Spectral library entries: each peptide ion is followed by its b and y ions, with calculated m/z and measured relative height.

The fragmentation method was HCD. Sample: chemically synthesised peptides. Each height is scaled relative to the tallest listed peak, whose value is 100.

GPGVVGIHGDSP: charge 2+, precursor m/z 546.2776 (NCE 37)
116.071   100 [y1],
155.081   54 [b2],
203.103   24 [y2],
212.103   68 [b3],
311.171   22 [b4],
410.240   5 [b5],
512.210   46 [y5],
625.294   4 [y6],
682.315   18 [y7],
717.404   15 [b8],
781.384   30 [y8],
889.453   13 [b10],
937.474   18 [y10],
976.485   14 [b11]

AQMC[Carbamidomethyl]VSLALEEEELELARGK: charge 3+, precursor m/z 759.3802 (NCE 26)
200.103   60 [b2],
204.134   2 [y2],
331.143   9 [b3],
360.235   3 [y3],
431.272   3 [y4],
491.174   3 [b4],
544.357   4 [y5],
590.242   3 [b5],
651.830   3 [y11(2+)],
673.399   5 [y6],
708.372   6 [y12(2+)],
743.891   10 [y13(2+)],
786.483   3 [y7],
800.433   9 [y14(2+)],
843.949   52 [y15(2+)],
893.483   36 [y16(2+)],
915.526   3 [y8],
973.499   54 [y17(2+)],
974.480   26 [b9],
1039.019   100 [y18(2+)],
1044.568   3 [y9],
1173.611   4 [y10],
1302.654   3 [y11],
1415.738   3 [y12],
1486.775   3 [y13]

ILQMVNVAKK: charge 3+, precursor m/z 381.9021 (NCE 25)
147.113   44 [y1],
227.175   49 [b2],
275.208   23 [y2],
280.182   5 [y5(2+)],
329.716   18 [y6(2+)],
346.245   54 [y3],
355.234   51 [b3],
395.236   31 [y7(2+)],
445.313   31 [y4],
459.265   67 [y8(2+)],
486.274   13 [b4],
499.297   5 [b9(2+)],
515.807   100 [y9(2+)],
559.356   85 [y5],
585.343   5 [b5],
658.425   64 [y6],
699.386   3 [b6],
789.465   90 [y7],
917.524   5 [y8]

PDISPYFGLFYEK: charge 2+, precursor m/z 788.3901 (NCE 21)
147.113   5 [y1],
213.087   40 [b2],
276.155   6 [y2],
326.171   42 [b3],
413.203   73 [b4],
439.219   8 [y3],
510.256   3 [b5],
582.292   6 [y9(2+)],
586.287   9 [y4],
625.808   5 [y10(2+)],
673.319   4 [b6],
682.350   1 [y11(2+)],
699.371   1 [y5],
756.393   13 [y6],
820.388   9 [b7],
877.409   1 [b8],
903.461   8 [y7],
990.493   5 [b9],
1066.524   5 [y8],
1137.562   5 [b10],
1163.577   100 [y9],
1250.609   48 [y10],
1300.625   5 [b11],
1363.693   15 [y11],
1429.667   3 [b12],
1478.720   4 [y12]

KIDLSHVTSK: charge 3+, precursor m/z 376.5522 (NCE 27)
147.113   28 [y1],
234.145   36 [y2],
242.186   5 [b2],
286.164   28 [y5(2+)],
329.680   25 [y6(2+)],
335.193   59 [y3],
347.698   33 [b6(2+)],
357.213   9 [b3],
386.222   39 [y7(2+)],
397.232   6 [b7(2+)],
434.261   64 [y4],
443.735   100 [y8(2+)],
447.756   10 [b8(2+)],
470.297   4 [b4],
491.272   22 [b9(2+)],
500.277   96 [y9(2+)],
557.329   13 [b5],
571.320   28 [y5],
658.352   61 [y6],
694.388   23 [b6],
771.436   28 [y7],
793.457   2 [b7],
886.463   46 [y8]

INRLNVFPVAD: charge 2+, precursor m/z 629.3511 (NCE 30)
134.045   10 [y1],
205.082   32 [y2],
228.134   2 [b2],
304.150   2 [y3],
306.185   1 [b5(2+)],
355.719   5 [b6(2+)],
384.235   3 [b3],
401.203   60 [y4],
429.253   16 [b7(2+)],
477.780   36 [b8(2+)],
497.319   2 [b4],
527.314   5 [b9(2+)],
548.271   12 [y5],
562.832   3 [b10(2+)],
611.362   6 [b5],
710.431   33 [b6],
857.499   100 [b7],
1053.620   23 [b9]

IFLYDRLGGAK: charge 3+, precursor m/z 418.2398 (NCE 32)
147.113   29 [y1],
218.150   9 [y2],
261.160   36 [b2],
275.171   5 [y3],
301.193   7 [y6(2+)],
332.193   7 [y4],
358.706   4 [y7(2+)],
440.238   47 [y8(2+)],
445.277   6 [y5],
496.780   100 [y9(2+)],
570.314   39 [y10(2+)],
601.378   15 [y6],
716.405   35 [y7],
879.468   97 [y8],
992.552   13 [y9]

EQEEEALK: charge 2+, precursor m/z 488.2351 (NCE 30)
147.113   48 [y1],
258.108   9 [b2],
260.197   33 [y2],
331.234   48 [y3],
423.714   3 [y7(2+)],
460.277   39 [y4],
589.319   50 [y5],
718.362   100 [y6],
846.420   3 [y7]